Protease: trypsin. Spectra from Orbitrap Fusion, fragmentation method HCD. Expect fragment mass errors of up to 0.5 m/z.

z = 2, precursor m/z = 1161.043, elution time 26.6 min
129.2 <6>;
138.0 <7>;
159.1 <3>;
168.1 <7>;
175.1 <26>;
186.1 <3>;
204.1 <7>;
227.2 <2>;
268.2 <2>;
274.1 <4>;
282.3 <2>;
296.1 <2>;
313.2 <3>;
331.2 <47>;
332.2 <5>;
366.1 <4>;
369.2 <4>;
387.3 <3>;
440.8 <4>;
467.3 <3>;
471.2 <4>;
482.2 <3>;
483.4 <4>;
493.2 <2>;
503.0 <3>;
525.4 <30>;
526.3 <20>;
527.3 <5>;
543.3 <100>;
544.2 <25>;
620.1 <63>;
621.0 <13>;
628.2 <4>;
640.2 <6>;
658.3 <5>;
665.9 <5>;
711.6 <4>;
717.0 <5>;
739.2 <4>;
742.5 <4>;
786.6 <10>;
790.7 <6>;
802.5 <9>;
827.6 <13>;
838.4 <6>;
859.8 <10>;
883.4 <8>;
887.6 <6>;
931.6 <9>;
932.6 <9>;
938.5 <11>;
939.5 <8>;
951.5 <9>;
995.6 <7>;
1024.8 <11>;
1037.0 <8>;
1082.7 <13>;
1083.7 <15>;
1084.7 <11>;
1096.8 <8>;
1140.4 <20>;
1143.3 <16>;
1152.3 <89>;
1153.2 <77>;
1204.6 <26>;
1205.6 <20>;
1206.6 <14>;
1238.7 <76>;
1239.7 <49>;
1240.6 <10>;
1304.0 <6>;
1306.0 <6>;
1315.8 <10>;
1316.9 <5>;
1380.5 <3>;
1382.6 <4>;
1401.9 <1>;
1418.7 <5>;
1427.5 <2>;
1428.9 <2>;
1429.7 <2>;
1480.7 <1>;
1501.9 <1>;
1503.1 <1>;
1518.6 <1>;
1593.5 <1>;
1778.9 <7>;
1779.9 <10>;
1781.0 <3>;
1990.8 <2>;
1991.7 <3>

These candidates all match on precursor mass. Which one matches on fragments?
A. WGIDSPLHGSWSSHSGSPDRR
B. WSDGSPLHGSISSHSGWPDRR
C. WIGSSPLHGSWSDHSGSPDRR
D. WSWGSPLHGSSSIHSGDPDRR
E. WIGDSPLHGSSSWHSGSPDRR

Choice D (WSWGSPLHGSSSIHSGDPDRR).

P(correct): 98%
Labelled peaks: 175.1: y1 | 274.1: b2 | 313.2: y2-H2O | 331.2: y2 | 525.4: y4-H2O | 543.3: y4 | 544.2: y4 isotope | 640.2: y5-H2O | 658.3: y5 | 802.5: y7 | 859.8: y16²⁺ | 931.6: y18²⁺ | 938.5: b18²⁺ | 951.5: b8 | 1024.8: y19²⁺ | 1152.3: prec-H2O²⁺ | 1382.6: b13 | 1778.9: b17 | 1990.8: b19